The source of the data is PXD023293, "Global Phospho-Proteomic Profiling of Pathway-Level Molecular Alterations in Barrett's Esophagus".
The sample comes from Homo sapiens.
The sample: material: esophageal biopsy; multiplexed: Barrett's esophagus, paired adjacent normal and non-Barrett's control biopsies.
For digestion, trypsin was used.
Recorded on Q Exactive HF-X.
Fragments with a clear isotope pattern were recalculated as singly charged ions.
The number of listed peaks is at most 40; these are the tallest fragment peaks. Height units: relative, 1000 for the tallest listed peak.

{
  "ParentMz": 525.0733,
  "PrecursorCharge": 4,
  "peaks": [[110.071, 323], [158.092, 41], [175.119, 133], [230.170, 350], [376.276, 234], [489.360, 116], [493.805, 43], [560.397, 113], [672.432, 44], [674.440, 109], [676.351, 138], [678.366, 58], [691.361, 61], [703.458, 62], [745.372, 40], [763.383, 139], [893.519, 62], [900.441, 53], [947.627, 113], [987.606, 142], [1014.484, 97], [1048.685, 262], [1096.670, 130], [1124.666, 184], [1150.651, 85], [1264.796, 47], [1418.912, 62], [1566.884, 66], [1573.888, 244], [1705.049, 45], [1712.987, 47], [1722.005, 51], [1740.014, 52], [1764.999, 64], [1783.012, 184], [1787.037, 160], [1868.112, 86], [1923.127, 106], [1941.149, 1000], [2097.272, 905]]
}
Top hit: (tmt)-YGIDK(tmt)DK(tmt)VDK(tmt) [0.90]
Modified residues: a TMT 6/10/11-plex tag on the N-terminus, a TMT 6/10/11-plex tag on K5, a TMT 6/10/11-plex tag on K7 and a TMT 6/10/11-plex tag on K10 | Formula: C84[13C]16H165N17[15N]4O26 | Calculated monoisotopic mass: 2096.2653 Da | Share of listed intensity explained: 29% | Backbone bonds with an ion: 4 of 9 | Measured neutral mass: 2096.264 Da
Ions assigned:
230.170 → cleaved tag
376.276 → y1+
678.366 → b4+
947.627 → y4+
1150.651 → b6+
1705.049 → y9+
1722.005 → b9+
2097.272 → precursor+